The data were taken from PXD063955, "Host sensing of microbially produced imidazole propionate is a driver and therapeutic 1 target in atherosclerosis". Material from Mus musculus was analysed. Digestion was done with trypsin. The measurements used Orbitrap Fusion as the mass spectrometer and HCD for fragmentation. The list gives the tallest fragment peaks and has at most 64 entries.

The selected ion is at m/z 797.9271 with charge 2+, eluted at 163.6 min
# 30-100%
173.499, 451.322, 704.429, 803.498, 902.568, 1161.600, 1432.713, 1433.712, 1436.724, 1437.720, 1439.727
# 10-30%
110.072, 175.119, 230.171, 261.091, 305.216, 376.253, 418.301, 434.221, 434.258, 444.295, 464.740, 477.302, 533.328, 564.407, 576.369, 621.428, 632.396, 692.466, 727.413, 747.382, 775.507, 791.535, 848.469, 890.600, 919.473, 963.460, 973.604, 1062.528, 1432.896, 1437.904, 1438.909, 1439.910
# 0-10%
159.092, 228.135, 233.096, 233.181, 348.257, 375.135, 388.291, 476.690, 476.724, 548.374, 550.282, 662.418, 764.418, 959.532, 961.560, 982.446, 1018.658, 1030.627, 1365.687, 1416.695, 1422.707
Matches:
  (+304.21)-EVVSELAEC(+57.02)VR	99%
PTMs: a TMTpro tag on the N-terminus and carbamidomethylation on C9
Matched peaks: 175.119 is y1, 434.221 is y3, 747.382 is y6, 963.460 is y8, 1062.528 is y9, 1161.600 is y10, 434.258 is b1, 533.328 is b2, 632.396 is b3, 848.469 is b5, 961.560 is b6, 305.216 is intact tag